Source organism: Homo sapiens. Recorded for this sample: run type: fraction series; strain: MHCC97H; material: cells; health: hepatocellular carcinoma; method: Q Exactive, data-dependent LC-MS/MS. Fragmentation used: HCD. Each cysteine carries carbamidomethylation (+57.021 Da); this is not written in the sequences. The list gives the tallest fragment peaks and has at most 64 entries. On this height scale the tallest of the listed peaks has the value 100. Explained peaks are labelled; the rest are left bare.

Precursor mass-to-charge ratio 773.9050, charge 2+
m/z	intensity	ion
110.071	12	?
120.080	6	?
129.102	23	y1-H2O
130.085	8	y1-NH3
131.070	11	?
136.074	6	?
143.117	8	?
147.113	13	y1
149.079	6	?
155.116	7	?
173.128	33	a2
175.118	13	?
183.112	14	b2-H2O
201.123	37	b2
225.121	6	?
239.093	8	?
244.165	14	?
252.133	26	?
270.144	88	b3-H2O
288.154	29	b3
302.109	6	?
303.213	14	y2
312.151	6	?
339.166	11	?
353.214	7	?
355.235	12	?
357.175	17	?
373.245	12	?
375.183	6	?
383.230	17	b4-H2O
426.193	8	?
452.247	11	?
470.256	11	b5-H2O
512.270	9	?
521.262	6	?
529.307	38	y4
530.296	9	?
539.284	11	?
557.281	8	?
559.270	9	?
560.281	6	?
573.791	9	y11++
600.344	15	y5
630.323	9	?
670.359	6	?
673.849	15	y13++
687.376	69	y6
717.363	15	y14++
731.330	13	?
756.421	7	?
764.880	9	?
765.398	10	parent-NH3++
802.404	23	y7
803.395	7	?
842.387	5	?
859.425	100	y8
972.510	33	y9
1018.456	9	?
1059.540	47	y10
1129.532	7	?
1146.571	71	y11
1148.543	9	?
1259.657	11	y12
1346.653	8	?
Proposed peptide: LSSLSSLGDSAPERK, 99%
Modifications: none | Chemical formula: C64H111N19O25 | Calculated monoisotopic mass: 1545.7999 Da | Explained intensity: 67% | Protein's organism: Homo sapiens | Precursor neutral mass: 1545.795 Da